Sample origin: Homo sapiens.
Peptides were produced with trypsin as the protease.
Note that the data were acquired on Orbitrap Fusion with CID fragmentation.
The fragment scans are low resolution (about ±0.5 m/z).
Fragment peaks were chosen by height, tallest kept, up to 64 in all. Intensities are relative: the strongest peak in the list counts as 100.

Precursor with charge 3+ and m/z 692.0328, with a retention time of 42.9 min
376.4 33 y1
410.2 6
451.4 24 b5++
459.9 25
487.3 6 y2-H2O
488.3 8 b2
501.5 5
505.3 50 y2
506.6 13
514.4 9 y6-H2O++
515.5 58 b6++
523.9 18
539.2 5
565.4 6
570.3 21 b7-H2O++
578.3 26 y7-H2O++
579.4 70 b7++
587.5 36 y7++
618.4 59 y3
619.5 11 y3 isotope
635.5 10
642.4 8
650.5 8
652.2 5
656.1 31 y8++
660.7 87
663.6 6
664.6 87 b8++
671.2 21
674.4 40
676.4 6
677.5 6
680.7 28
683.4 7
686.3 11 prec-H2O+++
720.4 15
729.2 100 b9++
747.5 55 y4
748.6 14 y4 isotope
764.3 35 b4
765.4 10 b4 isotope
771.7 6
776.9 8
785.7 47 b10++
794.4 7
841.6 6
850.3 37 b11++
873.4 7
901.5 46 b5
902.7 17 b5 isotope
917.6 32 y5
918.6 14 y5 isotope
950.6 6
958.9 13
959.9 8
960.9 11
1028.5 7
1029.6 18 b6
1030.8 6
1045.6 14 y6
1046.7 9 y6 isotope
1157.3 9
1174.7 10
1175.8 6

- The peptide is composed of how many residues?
  A total of 12 residues.

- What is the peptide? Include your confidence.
  [+229.1629]-EEFEHQQK[+42.0106]ELEK[+229.1629] (prob. 99%)

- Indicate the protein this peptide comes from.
  Heat shock cognate 71 kDa protein (HSPA8, P11142), residues 590 to 601.

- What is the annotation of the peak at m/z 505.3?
  You are looking at y2 at m/z 505.3, which corresponds to the last 2 residues (EK), charge 1+.